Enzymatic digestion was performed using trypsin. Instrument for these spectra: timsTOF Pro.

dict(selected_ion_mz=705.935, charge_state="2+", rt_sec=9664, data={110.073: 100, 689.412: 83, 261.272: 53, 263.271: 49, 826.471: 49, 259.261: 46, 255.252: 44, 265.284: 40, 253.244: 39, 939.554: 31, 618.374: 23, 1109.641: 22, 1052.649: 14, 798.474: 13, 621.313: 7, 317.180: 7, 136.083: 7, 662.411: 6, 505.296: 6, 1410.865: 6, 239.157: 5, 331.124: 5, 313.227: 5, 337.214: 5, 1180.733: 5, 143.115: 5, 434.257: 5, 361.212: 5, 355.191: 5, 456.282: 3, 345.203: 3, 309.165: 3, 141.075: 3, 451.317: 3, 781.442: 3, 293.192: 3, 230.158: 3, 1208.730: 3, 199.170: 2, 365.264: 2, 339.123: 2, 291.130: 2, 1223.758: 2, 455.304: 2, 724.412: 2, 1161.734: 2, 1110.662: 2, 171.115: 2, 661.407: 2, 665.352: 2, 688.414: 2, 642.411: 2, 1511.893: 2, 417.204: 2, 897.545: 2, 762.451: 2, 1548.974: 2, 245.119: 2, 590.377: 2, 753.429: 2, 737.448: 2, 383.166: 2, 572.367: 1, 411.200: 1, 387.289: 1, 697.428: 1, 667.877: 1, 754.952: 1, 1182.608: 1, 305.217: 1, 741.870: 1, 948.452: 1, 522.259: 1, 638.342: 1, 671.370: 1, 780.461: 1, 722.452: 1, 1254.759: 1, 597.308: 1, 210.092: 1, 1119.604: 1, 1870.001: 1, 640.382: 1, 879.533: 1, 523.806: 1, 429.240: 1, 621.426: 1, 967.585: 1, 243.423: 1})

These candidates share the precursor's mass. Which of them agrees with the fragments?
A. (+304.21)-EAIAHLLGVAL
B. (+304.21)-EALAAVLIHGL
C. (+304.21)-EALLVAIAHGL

Candidate A. Per candidate, the matched b and y ions number 10 for A, 6 for B and 4 for C.

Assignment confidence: confident, 99%
Explained peaks:
110.073 → Imm-H
434.257 → b1
505.296 → b2
590.377 → a3
618.374 → b3
640.382 → b10²⁺
689.412 → b4
697.428 → p-NH3²⁺
722.452 → y7
798.474 → a5
826.471 → b5
939.554 → b6
1052.649 → b7
1180.733 → a9
1208.730 → b9
1410.865 → p